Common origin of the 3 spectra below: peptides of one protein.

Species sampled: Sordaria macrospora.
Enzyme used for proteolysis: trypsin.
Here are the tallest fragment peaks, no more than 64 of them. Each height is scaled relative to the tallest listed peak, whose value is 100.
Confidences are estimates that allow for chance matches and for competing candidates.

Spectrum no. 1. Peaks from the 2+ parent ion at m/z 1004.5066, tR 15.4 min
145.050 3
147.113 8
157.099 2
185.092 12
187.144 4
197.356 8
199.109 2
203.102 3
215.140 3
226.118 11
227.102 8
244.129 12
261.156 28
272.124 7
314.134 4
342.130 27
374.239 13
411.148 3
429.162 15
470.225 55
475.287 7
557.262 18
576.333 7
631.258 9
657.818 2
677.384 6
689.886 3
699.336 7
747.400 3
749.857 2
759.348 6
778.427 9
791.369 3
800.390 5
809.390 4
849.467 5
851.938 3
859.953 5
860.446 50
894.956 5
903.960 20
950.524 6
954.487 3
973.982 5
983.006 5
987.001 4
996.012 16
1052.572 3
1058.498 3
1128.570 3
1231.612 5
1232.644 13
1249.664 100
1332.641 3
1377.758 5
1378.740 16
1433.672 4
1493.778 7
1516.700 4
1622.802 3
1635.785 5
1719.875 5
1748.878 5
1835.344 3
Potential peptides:
* TTSPEDKPTTTATTTTLNK | high
Ions assigned: 147.113 y1 | 261.156 y2 | 374.239 y3 | 475.287 y4 | 576.333 y5 | 677.384 y6 | 778.427 y7 | 849.467 y8 | 950.524 y9 | 1249.664 y12 | 1377.758 y13 | 859.953 y16 2+ | 203.102 b2 | 631.258 b6 | 759.348 b7 | 1058.498 b10 | 244.129 y2-NH3 | 1232.644 y12-NH3 | 894.956 y17-NH3 2+ | 185.092 b2-H2O | 272.124 b3-H2O | 470.225 b9-H2O 2+ | 1516.700 b15-NH3 | 187.144 internal TL-CO | 199.109 internal PT | 215.140 internal TL | 227.102 internal PE | 314.134 internal SPE | 342.130 internal PED | 429.162 internal SPED

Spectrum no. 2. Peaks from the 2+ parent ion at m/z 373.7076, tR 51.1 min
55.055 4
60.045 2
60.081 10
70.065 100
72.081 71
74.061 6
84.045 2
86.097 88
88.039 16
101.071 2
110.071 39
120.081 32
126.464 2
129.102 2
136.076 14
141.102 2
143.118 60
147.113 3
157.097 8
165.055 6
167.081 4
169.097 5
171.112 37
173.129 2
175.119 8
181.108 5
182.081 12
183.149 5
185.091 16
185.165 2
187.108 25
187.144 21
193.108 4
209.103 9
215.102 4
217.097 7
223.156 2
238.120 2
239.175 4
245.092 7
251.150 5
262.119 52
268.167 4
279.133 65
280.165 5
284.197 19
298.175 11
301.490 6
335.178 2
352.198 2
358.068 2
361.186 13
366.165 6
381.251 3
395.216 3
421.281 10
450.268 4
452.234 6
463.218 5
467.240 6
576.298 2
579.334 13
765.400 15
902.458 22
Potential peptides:
* AVLPSPY | fairly high
Ions assigned: 182.081 y1 | 279.133 y2 | 366.165 y3 | 463.218 y4 | 576.298 y5 | 171.112 b2 | 284.197 b3 | 381.251 b4 | 450.268 b5-H2O | 143.118 a2 | 157.097 internal PS-CO | 167.081 internal PS-H2O | 185.091 internal PS | 280.165 internal LPS-H2O | 298.175 internal LPS | 60.045 immonium S | 70.065 immonium P | 72.081 immonium V | 86.097 immonium L/I | 136.076 immonium Y

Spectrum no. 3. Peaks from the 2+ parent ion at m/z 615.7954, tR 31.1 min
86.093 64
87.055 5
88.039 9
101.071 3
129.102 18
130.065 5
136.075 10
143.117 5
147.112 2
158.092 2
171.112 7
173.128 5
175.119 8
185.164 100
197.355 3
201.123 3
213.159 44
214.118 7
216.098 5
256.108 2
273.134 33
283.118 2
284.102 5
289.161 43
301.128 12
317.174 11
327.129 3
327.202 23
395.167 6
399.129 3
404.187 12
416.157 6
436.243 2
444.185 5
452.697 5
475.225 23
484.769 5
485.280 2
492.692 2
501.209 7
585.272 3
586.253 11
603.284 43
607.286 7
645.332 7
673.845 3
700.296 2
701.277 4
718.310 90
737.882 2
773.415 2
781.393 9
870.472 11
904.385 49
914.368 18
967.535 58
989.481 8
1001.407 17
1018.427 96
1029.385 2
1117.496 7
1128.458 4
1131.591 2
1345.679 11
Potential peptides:
* LVNWDQAN(+0.98)GGR | high
Ions assigned: 175.119 y1 | 289.161 y3 | 404.187 y4 | 475.225 y5 | 603.284 y6 | 718.310 y7 | 904.385 y8 | 452.697 y8 2+ | 1018.427 y9 | 1117.496 y10 | 213.159 b2 | 327.202 b3 | 158.092 y1-NH3 | 586.253 y6-NH3 | 700.296 y7-H2O | 701.277 y7-NH3 | 444.185 y8-NH3 2+ | 1001.407 y9-NH3 | 501.209 y9-NH3 2+ | 185.164 a2 | 607.286 p-NH3 2+ | 214.118 internal VN | 273.134 internal NW-CO | 301.128 internal NW | 416.157 internal NWD | 87.055 immonium N | 88.039 immonium D | 101.071 immonium Q

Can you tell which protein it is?
Glycine amidinotransferase, mitochondrial (SMACR_06919, A0A8S8ZS72).

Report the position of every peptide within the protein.
TTSPEDKPTTTATTTTLNK (18-36), LVNWDQANGGR (120-130), AVLPSPY (272-278).

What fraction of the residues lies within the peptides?
Residue count: 37 covered of 446 total (8%).